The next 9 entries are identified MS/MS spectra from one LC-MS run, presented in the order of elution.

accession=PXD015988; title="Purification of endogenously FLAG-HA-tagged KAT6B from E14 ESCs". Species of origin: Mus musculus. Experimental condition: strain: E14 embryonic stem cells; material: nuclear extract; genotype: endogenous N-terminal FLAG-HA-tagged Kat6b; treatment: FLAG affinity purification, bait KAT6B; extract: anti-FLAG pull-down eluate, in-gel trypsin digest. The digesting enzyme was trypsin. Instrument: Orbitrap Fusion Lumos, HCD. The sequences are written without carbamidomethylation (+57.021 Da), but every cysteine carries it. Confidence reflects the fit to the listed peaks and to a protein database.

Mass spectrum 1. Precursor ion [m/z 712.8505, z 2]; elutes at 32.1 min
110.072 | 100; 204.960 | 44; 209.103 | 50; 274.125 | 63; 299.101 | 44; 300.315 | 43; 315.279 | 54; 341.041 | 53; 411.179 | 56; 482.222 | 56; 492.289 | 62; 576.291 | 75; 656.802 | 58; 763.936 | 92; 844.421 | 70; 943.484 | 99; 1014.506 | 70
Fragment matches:
mz,ion
110.072,H immonium
209.103,int(HA)
274.125,b2
411.179,b3
482.222,b4
576.291,y11++
844.421,y8
943.484,y9
1014.506,y10
Matches:
1. ICHAVSTSHGLDK | strong, 90%

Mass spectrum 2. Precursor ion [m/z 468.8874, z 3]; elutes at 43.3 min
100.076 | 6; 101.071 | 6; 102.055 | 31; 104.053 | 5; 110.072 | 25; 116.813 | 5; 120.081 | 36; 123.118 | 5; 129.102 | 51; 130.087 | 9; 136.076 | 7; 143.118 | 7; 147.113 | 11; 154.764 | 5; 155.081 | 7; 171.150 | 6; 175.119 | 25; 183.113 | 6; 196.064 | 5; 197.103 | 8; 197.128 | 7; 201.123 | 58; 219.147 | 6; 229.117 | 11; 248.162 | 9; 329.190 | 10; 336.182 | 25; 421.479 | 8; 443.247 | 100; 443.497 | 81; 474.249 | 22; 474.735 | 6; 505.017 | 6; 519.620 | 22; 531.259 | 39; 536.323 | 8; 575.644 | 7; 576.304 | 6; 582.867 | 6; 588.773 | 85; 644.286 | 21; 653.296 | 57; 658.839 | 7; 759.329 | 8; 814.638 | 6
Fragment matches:
mz,ion
102.055,E immonium
120.081,F immonium
155.081,int(PG)
175.119,y1
201.123,a2
229.117,b2
329.190,y3
336.182,y6++
531.259,y9++
588.773,y10++
644.286,y11-H2O++
653.296,y11++
Matches:
1. VEDNFEGERPGR | very strong, 99%

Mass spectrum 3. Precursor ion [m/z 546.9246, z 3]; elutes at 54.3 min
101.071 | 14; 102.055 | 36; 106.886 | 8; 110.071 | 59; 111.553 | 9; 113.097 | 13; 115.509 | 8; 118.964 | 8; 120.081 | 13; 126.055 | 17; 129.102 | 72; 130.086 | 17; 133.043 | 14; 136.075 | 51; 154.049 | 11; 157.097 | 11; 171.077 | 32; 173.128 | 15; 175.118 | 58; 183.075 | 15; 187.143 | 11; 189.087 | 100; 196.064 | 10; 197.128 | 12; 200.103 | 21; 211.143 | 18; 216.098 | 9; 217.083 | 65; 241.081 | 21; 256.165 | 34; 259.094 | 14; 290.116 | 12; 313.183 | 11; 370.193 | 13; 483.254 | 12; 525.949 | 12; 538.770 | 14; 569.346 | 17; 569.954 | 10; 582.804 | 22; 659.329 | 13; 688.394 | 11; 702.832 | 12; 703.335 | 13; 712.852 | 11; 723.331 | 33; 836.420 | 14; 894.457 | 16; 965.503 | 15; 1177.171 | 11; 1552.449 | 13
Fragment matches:
mz,ion
101.071,Q immonium
102.055,E immonium
110.071,H immonium
120.081,F immonium
175.118,y1
189.087,a2
217.083,b2
256.165,int(AAL)
483.254,y8++
538.770,y9-NH3++
582.804,y10++
702.832,y12-H2O++
703.335,y12-NH3++
894.457,y7
965.503,y8
Matches:
1. SEEEAQAALNHFHR | strong, 90%

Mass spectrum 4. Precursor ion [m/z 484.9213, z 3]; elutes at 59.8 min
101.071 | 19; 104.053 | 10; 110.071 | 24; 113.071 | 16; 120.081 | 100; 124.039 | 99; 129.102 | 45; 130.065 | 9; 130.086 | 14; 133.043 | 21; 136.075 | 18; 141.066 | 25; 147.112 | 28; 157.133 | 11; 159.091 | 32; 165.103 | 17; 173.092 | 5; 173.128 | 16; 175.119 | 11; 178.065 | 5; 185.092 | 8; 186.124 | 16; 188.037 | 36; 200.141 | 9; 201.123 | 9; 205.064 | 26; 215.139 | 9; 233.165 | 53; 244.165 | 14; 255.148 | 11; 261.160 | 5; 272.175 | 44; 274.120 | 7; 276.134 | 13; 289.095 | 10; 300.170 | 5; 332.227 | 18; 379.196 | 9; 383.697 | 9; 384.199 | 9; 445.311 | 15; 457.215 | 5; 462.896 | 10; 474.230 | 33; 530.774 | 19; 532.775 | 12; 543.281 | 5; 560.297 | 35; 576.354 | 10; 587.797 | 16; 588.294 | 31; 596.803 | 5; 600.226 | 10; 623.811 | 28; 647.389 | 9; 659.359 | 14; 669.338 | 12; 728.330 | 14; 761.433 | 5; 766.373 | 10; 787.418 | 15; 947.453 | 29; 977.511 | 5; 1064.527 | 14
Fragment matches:
mz,ion
101.071,Q immonium
104.053,M immonium
120.081,F immonium
129.102,y1-H2O
130.086,y1-NH3
147.112,y1
233.165,a2
261.160,b2
332.227,y3
445.311,y4
532.775,y10++
576.354,y5
587.797,y11-H2O++
588.294,y11-NH3++
596.803,y11++
647.389,y6
761.433,y7
977.511,y9
1064.527,y10
Matches:
1. LFQSDTNAMLGKK | very strong, 99%

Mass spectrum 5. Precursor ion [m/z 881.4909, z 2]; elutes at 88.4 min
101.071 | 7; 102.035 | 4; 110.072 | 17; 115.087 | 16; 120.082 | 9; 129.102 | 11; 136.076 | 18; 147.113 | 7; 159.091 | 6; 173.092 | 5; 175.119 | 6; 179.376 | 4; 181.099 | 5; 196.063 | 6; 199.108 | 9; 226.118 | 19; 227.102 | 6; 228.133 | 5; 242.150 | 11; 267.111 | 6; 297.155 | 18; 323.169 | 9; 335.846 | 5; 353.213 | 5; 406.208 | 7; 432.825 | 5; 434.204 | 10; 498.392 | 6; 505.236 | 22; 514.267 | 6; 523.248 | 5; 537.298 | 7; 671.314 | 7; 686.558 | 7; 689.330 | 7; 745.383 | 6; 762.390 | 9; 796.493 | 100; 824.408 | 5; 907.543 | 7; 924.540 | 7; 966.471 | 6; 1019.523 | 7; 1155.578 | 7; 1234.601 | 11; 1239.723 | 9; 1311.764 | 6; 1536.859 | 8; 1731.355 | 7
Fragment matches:
mz,ion
101.071,Q immonium
129.102,y1-H2O
147.113,y1
199.108,a2
227.102,b2
297.155,int(PQA)
323.169,int(PPQ)
434.204,b4-H2O
505.236,b5-H2O
523.248,b5
537.298,int(PPTQI)
796.493,y7
924.540,y8
966.471,b9
1239.723,y11
Matches:
1. EPPQATTLQPPTQILK | strong, 90%

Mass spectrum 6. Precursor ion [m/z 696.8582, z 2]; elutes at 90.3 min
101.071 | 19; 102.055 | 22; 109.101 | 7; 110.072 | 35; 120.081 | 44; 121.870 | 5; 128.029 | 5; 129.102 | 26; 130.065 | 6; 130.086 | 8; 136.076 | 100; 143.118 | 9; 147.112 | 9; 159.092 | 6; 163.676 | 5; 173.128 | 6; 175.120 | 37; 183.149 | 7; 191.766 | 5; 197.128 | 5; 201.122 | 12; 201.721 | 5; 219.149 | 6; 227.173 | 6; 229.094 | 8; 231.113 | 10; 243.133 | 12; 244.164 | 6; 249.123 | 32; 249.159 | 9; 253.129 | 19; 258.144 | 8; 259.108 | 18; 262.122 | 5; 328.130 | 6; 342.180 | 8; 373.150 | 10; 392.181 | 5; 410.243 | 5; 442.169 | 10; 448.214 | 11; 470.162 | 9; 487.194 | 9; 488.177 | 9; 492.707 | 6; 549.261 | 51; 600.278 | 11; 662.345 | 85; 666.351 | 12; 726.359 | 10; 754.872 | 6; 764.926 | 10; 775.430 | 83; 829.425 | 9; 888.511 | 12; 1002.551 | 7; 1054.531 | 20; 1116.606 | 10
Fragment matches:
mz,ion
102.055,a1
120.081,F immonium
175.120,y1
227.173,int(LL)
229.094,int(NN)
249.123,a2
259.108,b2-H2O
373.150,b3-H2O
448.214,y4
487.194,b4-H2O
488.177,b4-NH3
549.261,y5
600.278,b5-H2O
662.345,y6
775.430,y7
888.511,y8
1002.551,y9
1116.606,y10
Matches:
1. EFNNLLITGTDR | very strong, 99%

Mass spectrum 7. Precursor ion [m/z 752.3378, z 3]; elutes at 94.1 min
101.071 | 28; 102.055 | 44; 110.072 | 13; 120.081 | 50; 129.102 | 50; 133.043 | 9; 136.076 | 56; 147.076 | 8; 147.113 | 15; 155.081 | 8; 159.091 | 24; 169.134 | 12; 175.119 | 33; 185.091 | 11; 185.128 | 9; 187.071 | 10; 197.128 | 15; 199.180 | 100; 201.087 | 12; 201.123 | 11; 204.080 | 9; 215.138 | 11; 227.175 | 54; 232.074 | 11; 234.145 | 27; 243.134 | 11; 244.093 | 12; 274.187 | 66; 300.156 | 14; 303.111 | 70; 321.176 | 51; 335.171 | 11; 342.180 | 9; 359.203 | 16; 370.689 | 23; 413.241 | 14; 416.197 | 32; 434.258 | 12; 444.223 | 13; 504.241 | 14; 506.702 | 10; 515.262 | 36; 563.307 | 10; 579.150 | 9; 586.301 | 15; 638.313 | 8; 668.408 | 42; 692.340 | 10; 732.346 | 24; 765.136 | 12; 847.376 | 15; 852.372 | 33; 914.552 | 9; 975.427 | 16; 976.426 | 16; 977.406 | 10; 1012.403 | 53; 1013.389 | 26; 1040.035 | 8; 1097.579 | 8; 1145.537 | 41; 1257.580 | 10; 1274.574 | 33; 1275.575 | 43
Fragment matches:
mz,ion
102.055,E immonium
129.102,y1-H2O
133.043,a1
147.113,y1
204.080,a2
232.074,b2
234.145,y2
303.111,b3
321.176,y3
416.197,b4
434.258,y4
506.702,y8++
515.262,b5
563.307,y5
579.150,int(CCEE)
586.301,b6
692.340,y6
852.372,y7
1012.403,y8
Matches:
1. CAALVATAEENLCCEELSSK | very strong, 99%

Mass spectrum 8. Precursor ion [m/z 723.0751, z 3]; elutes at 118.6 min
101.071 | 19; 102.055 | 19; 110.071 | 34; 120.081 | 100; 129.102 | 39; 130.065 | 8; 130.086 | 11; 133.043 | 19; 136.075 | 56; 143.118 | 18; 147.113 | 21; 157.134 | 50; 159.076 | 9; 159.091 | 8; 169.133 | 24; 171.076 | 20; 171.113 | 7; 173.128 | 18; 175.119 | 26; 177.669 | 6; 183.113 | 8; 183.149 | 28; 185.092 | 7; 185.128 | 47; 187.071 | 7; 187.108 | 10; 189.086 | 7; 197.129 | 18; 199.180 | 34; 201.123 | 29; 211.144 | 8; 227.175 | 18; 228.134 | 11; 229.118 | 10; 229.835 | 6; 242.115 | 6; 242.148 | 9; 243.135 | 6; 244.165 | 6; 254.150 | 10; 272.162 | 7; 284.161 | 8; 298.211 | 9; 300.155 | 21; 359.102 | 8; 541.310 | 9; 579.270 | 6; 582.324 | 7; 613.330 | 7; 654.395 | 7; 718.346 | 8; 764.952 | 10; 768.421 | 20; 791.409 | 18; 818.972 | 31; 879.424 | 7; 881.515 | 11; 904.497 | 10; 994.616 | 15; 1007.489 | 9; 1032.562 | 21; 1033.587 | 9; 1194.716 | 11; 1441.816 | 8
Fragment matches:
mz,ion
110.071,H immonium
129.102,y1-H2O
130.086,y1-NH3
147.113,y1
157.134,a2
185.128,b2
244.165,a3
254.150,b3-H2O
272.162,b3
284.161,int(SPV)
541.310,y5
654.395,y6
768.421,y7
818.972,y15++
881.515,y8
994.616,y9
1194.716,y11
Matches:
1. LASTASPVVM[Oxidation]SLLLNLGSHIK | very strong, 99%

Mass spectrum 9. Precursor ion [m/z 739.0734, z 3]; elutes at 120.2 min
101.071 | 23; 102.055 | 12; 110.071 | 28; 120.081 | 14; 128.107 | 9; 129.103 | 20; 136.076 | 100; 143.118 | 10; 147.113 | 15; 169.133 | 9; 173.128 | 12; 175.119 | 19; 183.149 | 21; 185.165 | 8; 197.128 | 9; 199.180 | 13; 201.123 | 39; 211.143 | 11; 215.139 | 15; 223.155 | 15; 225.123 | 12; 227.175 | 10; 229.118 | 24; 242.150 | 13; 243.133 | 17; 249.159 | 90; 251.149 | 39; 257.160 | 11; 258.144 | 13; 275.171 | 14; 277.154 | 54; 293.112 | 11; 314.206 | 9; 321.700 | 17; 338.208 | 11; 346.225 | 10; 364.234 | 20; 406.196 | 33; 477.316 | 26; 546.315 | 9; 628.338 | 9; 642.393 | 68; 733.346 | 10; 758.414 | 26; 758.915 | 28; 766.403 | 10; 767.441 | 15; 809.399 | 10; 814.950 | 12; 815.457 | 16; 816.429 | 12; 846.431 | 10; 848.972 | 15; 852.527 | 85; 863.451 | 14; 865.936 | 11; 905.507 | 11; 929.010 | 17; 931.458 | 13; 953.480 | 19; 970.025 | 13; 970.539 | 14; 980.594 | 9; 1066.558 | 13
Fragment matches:
mz,ion
101.071,Q immonium
102.055,E immonium
110.071,H immonium
129.103,y1-H2O
136.076,Y immonium
147.113,y1
249.159,a2
257.160,y2-H2O
258.144,y2-NH3
275.171,y2
277.154,b2
364.234,int(LLH)
406.196,b3
477.316,int(LLLH)
767.441,y13++
848.972,y14++
905.507,y15++
953.480,y8
1066.558,y9
Matches:
1. LYELYLQLLLHQDQAVQK | very strong, 99%